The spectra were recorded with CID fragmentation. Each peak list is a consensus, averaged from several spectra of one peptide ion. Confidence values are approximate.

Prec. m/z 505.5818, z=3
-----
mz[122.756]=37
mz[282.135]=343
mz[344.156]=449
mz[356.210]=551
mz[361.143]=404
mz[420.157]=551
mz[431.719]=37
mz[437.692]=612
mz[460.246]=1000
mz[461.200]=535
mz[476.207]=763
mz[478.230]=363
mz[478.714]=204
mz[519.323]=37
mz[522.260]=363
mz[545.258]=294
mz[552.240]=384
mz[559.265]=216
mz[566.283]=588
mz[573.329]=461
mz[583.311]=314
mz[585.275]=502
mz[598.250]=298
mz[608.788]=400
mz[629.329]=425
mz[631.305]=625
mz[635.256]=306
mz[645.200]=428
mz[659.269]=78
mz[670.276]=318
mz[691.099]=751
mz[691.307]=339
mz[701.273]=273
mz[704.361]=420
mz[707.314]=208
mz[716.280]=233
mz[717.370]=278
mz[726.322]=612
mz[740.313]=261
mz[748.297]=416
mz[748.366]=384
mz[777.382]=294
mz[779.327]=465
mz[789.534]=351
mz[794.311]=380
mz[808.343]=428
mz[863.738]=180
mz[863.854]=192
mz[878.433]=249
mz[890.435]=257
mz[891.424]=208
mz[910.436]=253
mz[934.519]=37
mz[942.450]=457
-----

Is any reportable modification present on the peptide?
The answer is no.

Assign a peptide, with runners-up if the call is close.
YTNVFDAMLDAVR
Posterior probability: 0.99
Runners-up: -

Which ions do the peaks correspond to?
460.246 → y4
476.207 → NVFD internal
461.200 → b4-NH3
573.329 → y5
704.361 → y6
361.143 → b3-H2O
794.311 → b7-NH3
478.230 → b4
740.313 → b6
890.435 → y8
891.424 → y8 iso1